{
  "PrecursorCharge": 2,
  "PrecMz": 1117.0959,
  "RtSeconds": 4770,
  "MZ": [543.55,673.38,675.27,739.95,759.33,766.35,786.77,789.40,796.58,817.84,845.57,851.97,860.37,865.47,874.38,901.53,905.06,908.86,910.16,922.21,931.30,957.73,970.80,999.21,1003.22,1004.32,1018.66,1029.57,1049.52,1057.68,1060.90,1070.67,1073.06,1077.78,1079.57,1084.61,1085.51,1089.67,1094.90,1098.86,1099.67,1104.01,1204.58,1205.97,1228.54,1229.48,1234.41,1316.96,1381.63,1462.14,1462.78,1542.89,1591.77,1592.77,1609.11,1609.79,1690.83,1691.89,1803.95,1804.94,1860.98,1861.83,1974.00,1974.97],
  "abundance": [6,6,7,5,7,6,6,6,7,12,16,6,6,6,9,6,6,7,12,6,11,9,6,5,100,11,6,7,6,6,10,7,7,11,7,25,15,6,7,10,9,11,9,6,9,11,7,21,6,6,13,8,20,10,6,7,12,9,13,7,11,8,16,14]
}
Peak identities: y17++ = 1003.22, y11 = 1316.96, b13 = 1591.77, b17 = 1974.00, y14++ = 845.57, b17 isotope = 1974.97, b15 = 1803.95, b12 = 1462.78, y15++ = 910.16, b14 = 1690.83, b16 = 1860.98, b16++ = 931.30, y18++ = 1060.90, b13 isotope = 1592.77, b14 isotope = 1691.89, b10 = 1204.58, y13 = 1542.89, b16 isotope = 1861.83, y9 = 1029.57, b15 isotope = 1804.94, y5 = 543.55, b6-H2O = 673.38
First choice: LDGEEFLIMREEEVLGILK, firm
Modified residues: none; Precursor mass error: +2.7 ppm; Share of listed intensity explained: 51%; Backbone bonds with an ion: 13 of 18; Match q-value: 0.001; Source protein: Co-chaperonin GroES (groES, A0A7W8E5M4); Protein positions: 80-98; Measured neutral mass: 2232.177 Da; Residues whose order the peaks leave open: G3-E4, M9-R10, L18-K19

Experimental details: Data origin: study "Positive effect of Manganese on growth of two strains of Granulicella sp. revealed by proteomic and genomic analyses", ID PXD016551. Sample: Granulicella sp. Experimental condition: strain: 5B5; genome: CP046444; material: cells (cytosolic protein extract); time: day 4 of growth; medium: PSYL5 medium. Digest: trypsin. Data were collected with CID fragmentation on LTQ Orbitrap Velos. MS2 resolution: low (0.5 m/z tolerance).